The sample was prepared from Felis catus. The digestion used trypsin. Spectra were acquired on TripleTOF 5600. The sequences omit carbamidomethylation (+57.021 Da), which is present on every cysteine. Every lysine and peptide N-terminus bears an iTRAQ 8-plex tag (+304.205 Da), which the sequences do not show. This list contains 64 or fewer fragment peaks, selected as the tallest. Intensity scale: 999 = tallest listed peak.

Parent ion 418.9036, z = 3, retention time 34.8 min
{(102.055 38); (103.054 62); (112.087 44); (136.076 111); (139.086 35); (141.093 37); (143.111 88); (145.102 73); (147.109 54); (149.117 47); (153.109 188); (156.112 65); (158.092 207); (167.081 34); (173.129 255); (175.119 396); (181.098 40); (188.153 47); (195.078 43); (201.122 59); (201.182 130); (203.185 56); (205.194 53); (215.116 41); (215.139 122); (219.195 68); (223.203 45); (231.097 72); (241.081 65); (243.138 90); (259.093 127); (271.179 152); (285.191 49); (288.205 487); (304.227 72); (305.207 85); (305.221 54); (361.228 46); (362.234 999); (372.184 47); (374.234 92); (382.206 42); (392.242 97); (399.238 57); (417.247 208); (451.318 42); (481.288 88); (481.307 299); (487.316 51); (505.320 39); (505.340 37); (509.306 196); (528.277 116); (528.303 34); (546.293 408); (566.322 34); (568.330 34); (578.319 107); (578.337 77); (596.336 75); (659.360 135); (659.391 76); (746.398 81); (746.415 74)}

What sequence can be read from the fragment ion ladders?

With m/z 418.9036 and charge 3+, the precursor has a neutral mass of 1253.689 Da.

Start at 19.018 (water plus a proton) and follow the y series from the C-terminus:
y1 175.119: +156.101 = R
y2 288.205: +113.086 = L/I
y3 417.247: +129.042 = E
y4 546.293: +129.046 = E
y5 659.360: +113.067 = L/I
y6 746.398: +87.038 = S
Spacing between the final y ion and MH+: 508.30 = a gap, perhaps F + G, after taking off the terminal +304.21

In the b series, reading runs from the N-terminus and begins at a proton (1.007):
b1 362.234: +361.227 = G with the terminal +304.21
b2 509.306: +147.072 = F
b3 596.336: +87.030 = S

GFSLEELR matches; calculated mass 1253.692 Da. The mass differences alone cannot distinguish L from I.

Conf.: 99%
What each peak is: {"b1": 362.234, "y2": 288.205, "y4": 546.293, "y1": 175.119, "a2": 481.307, "int SL-CO": 173.129, "y3": 417.247, "y1-NH3": 158.092, "b2": 509.306, "y2-NH3": 271.179, "y5": 659.360, "int EE": 259.093, "y4-H2O": 528.277, "b3-H2O": 578.319, "y6": 746.398, "b3": 596.336, "int EE-CO": 231.097, "int EE-H2O": 241.081, "int SL": 201.122, "y3-H2O": 399.238, "imm. R-NH3": 112.087, "imm. E": 102.055, "a3": 568.330}